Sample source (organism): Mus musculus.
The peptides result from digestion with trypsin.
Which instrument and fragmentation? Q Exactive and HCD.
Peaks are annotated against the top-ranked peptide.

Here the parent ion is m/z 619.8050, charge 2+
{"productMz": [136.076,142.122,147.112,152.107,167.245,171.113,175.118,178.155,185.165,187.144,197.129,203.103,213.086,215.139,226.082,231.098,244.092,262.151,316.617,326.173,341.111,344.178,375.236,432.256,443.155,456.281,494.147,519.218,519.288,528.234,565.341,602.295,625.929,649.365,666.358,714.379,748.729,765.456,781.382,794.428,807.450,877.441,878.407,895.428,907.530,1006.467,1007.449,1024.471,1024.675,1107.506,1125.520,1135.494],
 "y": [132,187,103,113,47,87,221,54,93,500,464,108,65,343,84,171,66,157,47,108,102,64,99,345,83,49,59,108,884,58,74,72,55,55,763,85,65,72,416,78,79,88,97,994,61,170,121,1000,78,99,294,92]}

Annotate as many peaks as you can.
175.118 (y1); 262.151 (y2); 375.236 (y3); 432.256 (y4); 519.288 (y5); 666.358 (y6); 781.382 (y7); 895.428 (y8); 1024.471 (y9); 1125.520 (y10); 215.139 (b2); 344.178 (b3); 878.407 (y8-NH3); 1006.467 (y9-H2O); 1007.449 (y9-NH3); 1107.506 (y10-H2O); 197.129 (b2-H2O); 326.173 (b3-H2O); 187.144 (a2); 171.113 (int(GL)); 203.103 (int(TE-CO)); 213.086 (int(TE-H2O)); 226.082 (int(EN-H2O)); 231.098 (int(TE)); 244.092 (int(EN))

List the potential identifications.
LTENDFSGLSR
Match confidence: 0.99

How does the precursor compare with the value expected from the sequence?
The computed m/z is 619.8042; the error is therefore +1.3 ppm.